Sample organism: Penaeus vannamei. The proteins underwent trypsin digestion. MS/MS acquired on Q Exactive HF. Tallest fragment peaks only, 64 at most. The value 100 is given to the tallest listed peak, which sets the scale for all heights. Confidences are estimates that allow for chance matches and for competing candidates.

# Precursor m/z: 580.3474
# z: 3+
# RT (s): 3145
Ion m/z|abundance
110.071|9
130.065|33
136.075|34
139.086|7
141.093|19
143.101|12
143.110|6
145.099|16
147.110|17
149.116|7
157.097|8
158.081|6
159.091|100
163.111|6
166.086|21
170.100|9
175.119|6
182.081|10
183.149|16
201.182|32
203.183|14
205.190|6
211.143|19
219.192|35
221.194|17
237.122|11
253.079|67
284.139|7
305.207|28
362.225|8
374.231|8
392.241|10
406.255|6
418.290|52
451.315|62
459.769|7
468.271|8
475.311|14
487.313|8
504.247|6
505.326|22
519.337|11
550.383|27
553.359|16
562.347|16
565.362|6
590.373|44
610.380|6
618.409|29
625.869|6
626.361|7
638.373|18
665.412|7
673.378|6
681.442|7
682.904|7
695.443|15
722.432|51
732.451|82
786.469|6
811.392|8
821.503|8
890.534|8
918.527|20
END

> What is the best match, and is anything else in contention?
{"(itraq8)-SLLNWVGDVK(itraq8)": "99%"}

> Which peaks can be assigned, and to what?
{"imm. W": 159.091, "b(1)": 392.241, "y(1)": 451.315, "b(2)-H2O": 487.313, "b(2)": 505.326, "y(2)": 550.383, "b(3)": 618.409, "y(3)": 665.412, "y(4)": 722.432, "b(4)": 732.451, "y(5)": 821.503, "a(5)": 890.534, "b(5)": 918.527}

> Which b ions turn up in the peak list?
b1, b2, b3, b4 and b5.

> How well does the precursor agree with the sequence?
Since the calculated m/z is 580.3486, the error works out to -2.0 ppm.

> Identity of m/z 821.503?
At m/z 821.503: y(5), corresponding to the last 5 residues (VGDVK), charge 1+.